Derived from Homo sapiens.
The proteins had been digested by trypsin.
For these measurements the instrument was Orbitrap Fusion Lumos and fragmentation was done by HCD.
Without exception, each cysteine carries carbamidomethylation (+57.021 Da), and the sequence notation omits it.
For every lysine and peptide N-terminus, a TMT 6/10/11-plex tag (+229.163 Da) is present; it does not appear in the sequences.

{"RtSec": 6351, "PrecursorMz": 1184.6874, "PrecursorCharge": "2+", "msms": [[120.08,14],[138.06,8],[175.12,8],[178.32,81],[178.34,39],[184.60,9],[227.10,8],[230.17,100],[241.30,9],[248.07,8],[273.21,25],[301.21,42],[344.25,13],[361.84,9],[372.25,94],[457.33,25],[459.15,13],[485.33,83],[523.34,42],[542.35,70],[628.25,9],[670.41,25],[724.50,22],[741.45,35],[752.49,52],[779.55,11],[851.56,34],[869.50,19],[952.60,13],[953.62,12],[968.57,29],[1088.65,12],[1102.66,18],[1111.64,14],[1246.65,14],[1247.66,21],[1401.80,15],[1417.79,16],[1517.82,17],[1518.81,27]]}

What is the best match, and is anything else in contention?
AALGPLVTGLYDVQAFKF
Chance of being right: 99%

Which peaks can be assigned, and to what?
{"523.34": "y2", "670.41": "y3", "741.45": "y4", "869.50": "y5", "968.57": "y6", "1246.65": "y8", "1517.82": "y11", "301.21": "b1", "372.25": "b2", "485.33": "b3", "542.35": "b4", "752.49": "b6", "851.56": "b7", "952.60": "b8", "273.21": "a1", "344.25": "a2", "457.33": "a3", "724.50": "a6", "120.08": "immonium F", "230.17": "intact tag", "1247.66": "y8 isotope", "1518.81": "y11 isotope"}

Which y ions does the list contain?
y2, y3, y4, y5, y6, y8 and y11.